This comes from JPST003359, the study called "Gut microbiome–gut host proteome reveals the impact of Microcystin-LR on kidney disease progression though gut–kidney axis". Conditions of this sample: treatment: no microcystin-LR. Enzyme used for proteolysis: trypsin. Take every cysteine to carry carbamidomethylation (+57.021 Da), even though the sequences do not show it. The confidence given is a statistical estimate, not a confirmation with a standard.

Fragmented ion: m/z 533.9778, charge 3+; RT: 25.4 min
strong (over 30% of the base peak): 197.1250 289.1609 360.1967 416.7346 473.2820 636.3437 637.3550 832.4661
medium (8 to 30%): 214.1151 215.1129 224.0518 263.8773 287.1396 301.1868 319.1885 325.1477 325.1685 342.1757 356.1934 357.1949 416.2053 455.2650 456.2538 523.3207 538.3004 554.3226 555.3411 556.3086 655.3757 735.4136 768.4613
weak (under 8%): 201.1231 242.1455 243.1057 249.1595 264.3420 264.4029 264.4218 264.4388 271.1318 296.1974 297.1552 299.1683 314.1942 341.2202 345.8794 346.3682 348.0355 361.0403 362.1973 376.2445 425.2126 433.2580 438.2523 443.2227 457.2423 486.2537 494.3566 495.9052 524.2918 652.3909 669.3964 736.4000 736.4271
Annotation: y3 = 289.1609 | y4 = 360.1967 | y5 = 473.2820 | y6 = 636.3437 | y7 = 735.4136 | y8 = 832.4661 | y8^2+ = 416.7346 | b2 = 214.1151 | b4 = 342.1757 | b5 = 455.2650 | b6 = 554.3226 | b7 = 655.3757 | b8 = 768.4613 | y2-NH3 = 215.1129 | y5-NH3 = 456.2538 | b4-NH3 = 325.1477 | internal VT = 201.1231 | internal NGA = 243.1057 | internal LAGG = 299.1683 | internal GALV = 341.2202 | internal NGAL = 356.1934
Assignment: VNGALVTLPVYLAGGR 99%
Mass error: -1.8 ppm | Precursor neutral mass: 1598.912 Da | Order taken from the database: V1-N2, G3-A4, G14-R16